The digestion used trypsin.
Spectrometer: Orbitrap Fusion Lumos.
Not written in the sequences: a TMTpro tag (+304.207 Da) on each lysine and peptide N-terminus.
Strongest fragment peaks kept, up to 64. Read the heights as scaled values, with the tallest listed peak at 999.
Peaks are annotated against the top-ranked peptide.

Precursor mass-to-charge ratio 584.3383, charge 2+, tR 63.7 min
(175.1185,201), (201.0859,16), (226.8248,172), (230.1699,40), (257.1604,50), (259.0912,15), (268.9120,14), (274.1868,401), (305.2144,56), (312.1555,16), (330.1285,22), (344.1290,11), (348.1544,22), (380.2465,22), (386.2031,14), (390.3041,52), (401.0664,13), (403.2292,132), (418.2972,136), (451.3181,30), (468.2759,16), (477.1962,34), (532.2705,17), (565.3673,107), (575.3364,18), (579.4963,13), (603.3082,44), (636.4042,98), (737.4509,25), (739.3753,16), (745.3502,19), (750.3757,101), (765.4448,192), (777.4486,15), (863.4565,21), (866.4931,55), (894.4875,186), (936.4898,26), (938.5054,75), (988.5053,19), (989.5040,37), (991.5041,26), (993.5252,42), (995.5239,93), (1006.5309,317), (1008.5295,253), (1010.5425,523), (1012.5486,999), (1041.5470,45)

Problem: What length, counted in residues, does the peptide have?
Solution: It has 7 residues.

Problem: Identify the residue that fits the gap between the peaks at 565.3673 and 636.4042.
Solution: gap=71.0369; residue=alanine (A); residue mass=71.0371

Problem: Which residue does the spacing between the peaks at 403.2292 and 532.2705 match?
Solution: The separation is 129.0413, consistent with glutamate (E) at residue mass 129.0426.

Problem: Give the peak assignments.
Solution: 175.1185 = y1, 765.4448 = b4, 418.2972 = b1, 403.2292 = y3, 565.3673 = b2, 750.3757 = y6, 636.4042 = b3, 305.2144 = intact tag, 390.3041 = a1, 603.3082 = y5, 737.4509 = a4, 348.1544 = internal-FAE, 575.3364 = parent-H2O 2+, 532.2705 = y4, 386.2031 = y3-NH3

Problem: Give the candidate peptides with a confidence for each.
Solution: LFAELDR
Est. probability: 98%

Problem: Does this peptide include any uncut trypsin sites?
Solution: None present.

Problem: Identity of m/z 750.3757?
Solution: The ion y6 accounts for m/z 750.3757: the last 6 residues (FAELDR), charge 1+.

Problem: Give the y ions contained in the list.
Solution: y1, y3, y4, y5 and y6.

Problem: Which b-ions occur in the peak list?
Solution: b1, b2, b3 and b4.